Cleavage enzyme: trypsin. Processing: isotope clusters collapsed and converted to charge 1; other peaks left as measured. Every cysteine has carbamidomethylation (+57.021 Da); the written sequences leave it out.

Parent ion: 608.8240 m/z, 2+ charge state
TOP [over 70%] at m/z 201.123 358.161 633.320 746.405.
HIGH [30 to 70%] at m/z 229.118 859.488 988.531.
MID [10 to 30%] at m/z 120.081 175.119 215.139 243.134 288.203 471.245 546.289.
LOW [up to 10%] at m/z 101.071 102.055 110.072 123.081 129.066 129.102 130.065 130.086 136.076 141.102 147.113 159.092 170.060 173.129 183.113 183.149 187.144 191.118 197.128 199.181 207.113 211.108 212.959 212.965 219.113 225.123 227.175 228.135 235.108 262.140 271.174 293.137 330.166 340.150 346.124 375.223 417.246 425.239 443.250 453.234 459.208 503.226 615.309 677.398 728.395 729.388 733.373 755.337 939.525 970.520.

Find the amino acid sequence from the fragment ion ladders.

Neutral mass 1215.633 Da (precursor m/z 608.8240, 2+).

The y ions, taken from the C-terminus, build up from water plus a proton (19.018):
y1 175.119: +156.101 = R
y2 288.203: +113.084 = L/I
y3 417.246: +129.043 = E
y4 546.289: +129.043 = E
y5 633.320: +87.031 = S
y6 746.405: +113.085 = L/I
y7 859.488: +113.083 = L/I
y8 988.531: +129.043 = E
From the last y ion to the intact peptide (MH+): 228.11 = a gap that may be D + L/I, or E + V, or M + P (this step gives no order)

The b ladder begins at 1.007 (a proton) and is read from the N-terminus:
b2 229.118: +228.111 = a gap that may be D + L/I, or E + V, or M + P (this step gives no order)
b3 358.161: +129.043 = E
b4 471.245: +113.084 = L/I

These steps get as far as [228.111]ELLSEELR, leaving the gaps open. Any L could be I.

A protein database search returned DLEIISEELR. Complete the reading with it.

228.111 Da is DL, whose residues add up to 228.111.
Peptide mass: 1215.635 Da (calculated).

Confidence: high
Annotated peaks: 102.055: Imm-E | 175.119: y1 | 199.181: int. II-CO | 201.123: a2 | 211.108: b2-H2O | 215.139: int. LE-CO | 225.123: int. LE-H2O | 227.175: int. II | 229.118: b2 | 243.134: int. LE | 271.174: y2-NH3 | 288.203: y2 | 330.166: a3 | 340.150: b3-H2O | 346.124: int. SEE | 358.161: b3 | 417.246: y3 | 443.250: a4 | 453.234: b4-H2O | 459.208: int. ISEE | 471.245: b4 | 546.289: y4 | 615.309: y5-H2O | 633.320: y5 | 728.395: y6-H2O | 746.405: y6 | 859.488: y7 | 970.520: y8-H2O | 988.531: y8